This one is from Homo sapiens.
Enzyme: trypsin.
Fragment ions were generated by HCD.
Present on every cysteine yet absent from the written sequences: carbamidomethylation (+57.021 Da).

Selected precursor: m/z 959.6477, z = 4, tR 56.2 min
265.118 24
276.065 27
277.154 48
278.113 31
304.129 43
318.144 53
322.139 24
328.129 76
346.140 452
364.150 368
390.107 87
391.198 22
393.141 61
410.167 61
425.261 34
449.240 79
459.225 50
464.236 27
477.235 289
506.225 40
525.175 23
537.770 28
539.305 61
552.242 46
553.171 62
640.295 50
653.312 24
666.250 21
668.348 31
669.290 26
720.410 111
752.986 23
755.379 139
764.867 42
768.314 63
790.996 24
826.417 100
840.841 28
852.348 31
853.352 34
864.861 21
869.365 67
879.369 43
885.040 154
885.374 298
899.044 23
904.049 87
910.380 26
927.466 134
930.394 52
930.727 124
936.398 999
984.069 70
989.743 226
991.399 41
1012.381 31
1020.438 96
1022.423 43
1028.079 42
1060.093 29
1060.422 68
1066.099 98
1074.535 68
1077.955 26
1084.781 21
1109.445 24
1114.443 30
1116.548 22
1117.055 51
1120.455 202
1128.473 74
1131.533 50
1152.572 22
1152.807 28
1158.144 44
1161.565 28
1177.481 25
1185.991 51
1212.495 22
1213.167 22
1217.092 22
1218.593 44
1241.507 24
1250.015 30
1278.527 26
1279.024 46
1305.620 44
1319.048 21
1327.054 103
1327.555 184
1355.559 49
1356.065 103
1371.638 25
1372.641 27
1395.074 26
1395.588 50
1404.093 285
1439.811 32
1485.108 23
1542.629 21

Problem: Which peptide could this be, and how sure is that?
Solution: {"(ac)-GTYLYNDCPGPGQDTDCRECESGSFTASENHLR": "near certain"}

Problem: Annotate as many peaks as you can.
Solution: 936.398 y25+++ | 346.140 b3-H2O | 364.150 b3 | 885.374 y23+++ M+1 | 477.235 b4 | 1404.093 y25++ | 989.743 y26+++ | 1120.455 y29+++ | 1327.555 y23++ M+1 | 885.040 y23+++ | 755.379 y6 | 927.466 y8 | 1356.065 y24++ M+1 | 1327.054 y23++ | 826.417 y7 | 1066.099 y28+++ | 1020.438 y17++ | 904.049 y24+++ | 390.107 internal NDC | 449.240 a4 | 1128.473 y19++ | 1074.535 y9 | 869.365 b7 | 553.171 internal YNDC | 539.305 y4 | 393.141 internal YND | 1185.991 y20++ | 1395.588 y25-NH3++ | 459.225 b4-H2O | 640.295 b5 | 1355.559 y24++ | 277.154 internal YL | 1279.024 y22++ M+1 | 552.242 internal PGPGQD | 1158.144 y30+++ | 1305.620 y12 | 1218.593 y11 | 1028.079 y27+++ | 506.225 internal LYND | 425.261 y3 | 853.352 b7-NH3 M+1 | 1012.381 b8-NH3 | 278.113 internal YN | 852.348 b7-NH3 | 668.348 y5 | 1250.015 y21++ | 1161.565 y10 | 537.770 y9++ | 276.065 internal DC | 464.236 y8++ | 1077.955 y18++ | 1278.527 y22++ | 1395.074 y25-H2O++ | 1177.481 y20-NH3++ | 265.118 internal TY | 790.996 y20+++ | 653.312 y12++ | 1241.507 y21-NH3++ | 1212.495 y31+++ | 391.198 internal LYN

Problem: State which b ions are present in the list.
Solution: b3, b4, b5 and b7.